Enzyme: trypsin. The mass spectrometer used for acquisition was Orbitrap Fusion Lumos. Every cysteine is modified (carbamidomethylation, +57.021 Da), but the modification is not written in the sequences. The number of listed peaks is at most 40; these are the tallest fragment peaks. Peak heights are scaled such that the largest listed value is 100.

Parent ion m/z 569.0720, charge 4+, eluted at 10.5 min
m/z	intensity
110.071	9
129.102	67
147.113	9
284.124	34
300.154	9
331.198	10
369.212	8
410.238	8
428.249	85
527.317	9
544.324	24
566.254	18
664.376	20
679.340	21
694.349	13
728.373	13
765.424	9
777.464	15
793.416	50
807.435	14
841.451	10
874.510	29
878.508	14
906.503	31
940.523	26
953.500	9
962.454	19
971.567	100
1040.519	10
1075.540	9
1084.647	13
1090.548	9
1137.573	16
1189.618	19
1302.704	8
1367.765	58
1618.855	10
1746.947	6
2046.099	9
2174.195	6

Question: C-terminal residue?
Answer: That is lysine (K).

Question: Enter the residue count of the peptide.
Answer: The peptide has 21 residues.

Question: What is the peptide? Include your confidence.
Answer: VKLEGHELPADLPPHLVPPSK
Probability: 0.99

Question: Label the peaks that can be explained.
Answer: 110.07 (imm H), 129.10 (y1-H2O), 147.11 (y1), 284.12 (int PAD), 300.15 (int LEG), 331.20 (y3), 410.24 (y4-H2O), 428.25 (y4), 527.32 (b5), 544.32 (int PPHLV), 664.38 (b6), 765.42 (a7), 777.46 (y7), 793.42 (b7), 874.51 (y8), 878.51 (a8), 906.50 (b8), 971.57 (y9), 1084.65 (y10), 1189.62 (b11), 1302.70 (b12), 1367.77 (y13), 1746.95 (b16), 2046.10 (y19), 2174.20 (y20)

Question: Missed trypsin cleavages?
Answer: 1 missed, following K2.

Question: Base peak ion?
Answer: The peak at m/z 971.567 is the ion y9, which here means the last 9 residues (PPHLVPPSK), charge 1+.

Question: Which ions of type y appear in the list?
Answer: y1, y3, y4, y7, y8, y9, y10, y13, y19 and y20.

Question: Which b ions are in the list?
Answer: b5, b6, b7, b8, b11, b12 and b16.